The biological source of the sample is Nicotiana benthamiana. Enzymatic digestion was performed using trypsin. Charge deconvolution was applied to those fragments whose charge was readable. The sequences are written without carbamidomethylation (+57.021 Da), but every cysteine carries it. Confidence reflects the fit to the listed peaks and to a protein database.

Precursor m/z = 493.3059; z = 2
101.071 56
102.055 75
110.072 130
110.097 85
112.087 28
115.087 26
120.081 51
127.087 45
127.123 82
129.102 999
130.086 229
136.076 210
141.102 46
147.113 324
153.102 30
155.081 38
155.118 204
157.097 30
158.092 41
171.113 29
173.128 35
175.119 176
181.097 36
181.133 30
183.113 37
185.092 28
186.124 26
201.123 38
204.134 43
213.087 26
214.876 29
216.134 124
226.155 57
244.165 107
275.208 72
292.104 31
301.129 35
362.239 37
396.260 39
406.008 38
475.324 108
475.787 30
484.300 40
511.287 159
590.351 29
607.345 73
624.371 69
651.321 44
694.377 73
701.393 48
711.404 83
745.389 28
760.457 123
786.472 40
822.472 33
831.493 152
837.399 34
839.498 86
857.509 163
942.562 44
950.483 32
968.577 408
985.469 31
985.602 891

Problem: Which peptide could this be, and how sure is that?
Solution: (+26)-KAGIDLSKK
Est. probability: 0.85
Competing matches: none

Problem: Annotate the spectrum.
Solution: 147.113 = y1, 275.208 = y2, 362.239 = y3, 475.324 = y4, 590.351 = y5, 760.457 = y7, 831.493 = y8, 155.118 = b1, 226.155 = b2, 396.260 = b4, 511.287 = b5, 624.371 = b6, 711.404 = b7, 839.498 = b8, 129.102 = y1-18, 130.086 = y1-17, 607.345 = b6-17, 694.377 = b7-17, 822.472 = b8-17, 127.123 = a1, 484.300 = parent-18^2, 985.602 = parent

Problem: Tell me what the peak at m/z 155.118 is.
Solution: The peak at m/z 155.118 is assigned to b1, which represents the first residue (K), charge 1+.